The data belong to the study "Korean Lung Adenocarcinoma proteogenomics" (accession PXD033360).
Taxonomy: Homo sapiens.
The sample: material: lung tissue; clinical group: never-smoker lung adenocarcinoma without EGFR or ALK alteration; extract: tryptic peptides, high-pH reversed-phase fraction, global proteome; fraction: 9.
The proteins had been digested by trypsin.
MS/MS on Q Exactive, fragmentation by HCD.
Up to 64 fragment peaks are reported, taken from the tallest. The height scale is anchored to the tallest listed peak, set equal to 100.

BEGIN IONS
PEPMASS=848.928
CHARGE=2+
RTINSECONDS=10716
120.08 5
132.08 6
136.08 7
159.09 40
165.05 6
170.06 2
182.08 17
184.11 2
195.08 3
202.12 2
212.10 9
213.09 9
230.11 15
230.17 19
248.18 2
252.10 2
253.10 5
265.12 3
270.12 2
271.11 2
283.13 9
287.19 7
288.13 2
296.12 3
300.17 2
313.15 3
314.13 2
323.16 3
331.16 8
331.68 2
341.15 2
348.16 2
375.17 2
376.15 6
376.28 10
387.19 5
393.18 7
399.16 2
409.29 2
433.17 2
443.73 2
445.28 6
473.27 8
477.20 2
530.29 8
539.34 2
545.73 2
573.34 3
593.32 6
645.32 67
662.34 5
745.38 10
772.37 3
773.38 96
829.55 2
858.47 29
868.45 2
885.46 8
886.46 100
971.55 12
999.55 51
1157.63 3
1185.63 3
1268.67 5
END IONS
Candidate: (+229.16)-GWGDQLIWTQTY [99%]
Modified residues: a TMT 6/10/11-plex tag on the N-terminus; Species: Homo sapiens; Observed mass: 1695.841 Da; Order taken from the database: T9-Q10
Assigned peaks: 136.08: immonium Y, 159.09: immonium W, 182.08: y1, 202.12: int TQ-CO, 212.10: int TQ-H2O, 230.11: int TQ, 230.17: intact tag, 265.12: y2-H2O, 270.12: int WT-H2O, 283.13: y2, 287.19: b1, 288.13: int WT, 300.17: int IW, 313.15: int TQT-H2O, 331.16: int TQT, 393.18: y3-H2O, 445.28: a2, 473.27: b2, 530.29: b3, 645.32: b4, 745.38: a5, 773.38: b5, 858.47: a6, 868.45: b6-H2O, 886.46: b6, 971.55: a7, 999.55: b7, 1157.63: a8, 1185.63: b8, 1268.67: b9-H2O